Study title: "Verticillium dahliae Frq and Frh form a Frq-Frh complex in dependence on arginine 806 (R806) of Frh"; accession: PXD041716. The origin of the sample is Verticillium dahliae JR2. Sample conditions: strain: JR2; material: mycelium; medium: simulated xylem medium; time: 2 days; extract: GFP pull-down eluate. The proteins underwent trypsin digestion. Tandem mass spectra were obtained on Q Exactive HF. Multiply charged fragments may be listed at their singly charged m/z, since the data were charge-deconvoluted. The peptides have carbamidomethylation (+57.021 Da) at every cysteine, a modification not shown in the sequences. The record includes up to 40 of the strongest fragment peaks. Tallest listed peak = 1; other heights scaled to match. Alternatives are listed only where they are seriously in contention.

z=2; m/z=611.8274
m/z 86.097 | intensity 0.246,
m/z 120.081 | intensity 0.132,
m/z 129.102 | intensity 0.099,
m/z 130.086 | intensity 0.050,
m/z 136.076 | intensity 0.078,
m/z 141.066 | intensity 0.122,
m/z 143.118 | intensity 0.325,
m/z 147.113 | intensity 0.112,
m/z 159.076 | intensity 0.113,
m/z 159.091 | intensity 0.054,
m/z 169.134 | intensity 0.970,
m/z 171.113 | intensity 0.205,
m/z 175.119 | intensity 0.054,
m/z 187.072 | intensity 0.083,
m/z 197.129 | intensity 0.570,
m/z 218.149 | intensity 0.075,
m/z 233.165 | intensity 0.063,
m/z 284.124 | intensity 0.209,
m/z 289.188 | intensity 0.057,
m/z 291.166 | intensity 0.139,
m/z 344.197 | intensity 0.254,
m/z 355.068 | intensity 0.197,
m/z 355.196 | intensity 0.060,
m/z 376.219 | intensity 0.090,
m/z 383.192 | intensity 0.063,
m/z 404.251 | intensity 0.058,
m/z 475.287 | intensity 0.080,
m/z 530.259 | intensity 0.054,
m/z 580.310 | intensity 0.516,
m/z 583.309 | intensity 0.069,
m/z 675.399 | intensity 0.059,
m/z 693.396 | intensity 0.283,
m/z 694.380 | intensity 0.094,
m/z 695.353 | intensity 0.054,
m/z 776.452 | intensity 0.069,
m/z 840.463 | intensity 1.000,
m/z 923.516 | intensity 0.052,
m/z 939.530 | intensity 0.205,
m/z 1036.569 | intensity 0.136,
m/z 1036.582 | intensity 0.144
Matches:
* ADPVFIGFSAAK (0.99)
Molecular formula: C58H87N13O16 | Monoisotopic mass: 1221.6394 Da | Explained intensity: 81% | Bond coverage: 9 of 11 | Protein match: UDP-N-acetylglucosamine diphosphorylase (BJF96_g807, A0A2J8F5S4) | Residues: 286-297 | Specificity: one end was not made by the enzyme
Matched peaks: 86.097 = imm(L/I); 120.081 = imm(F); 129.102 = y1-H2O; 130.086 = y1-NH3; 143.118 = int(IG-CO); 147.113 = y1; 159.076 = a2; 169.134 = int(PV-CO); 171.113 = int(IG); 187.072 = b2; 197.129 = int(PV); 218.149 = y2; 284.124 = b3; 289.188 = y3; 344.197 = int(PVF); 355.196 = a4; 376.219 = y4; 383.192 = b4; 530.259 = b5; 580.310 = y6; 693.396 = y7; 840.463 = y8; 939.530 = y9; 1036.582 = y10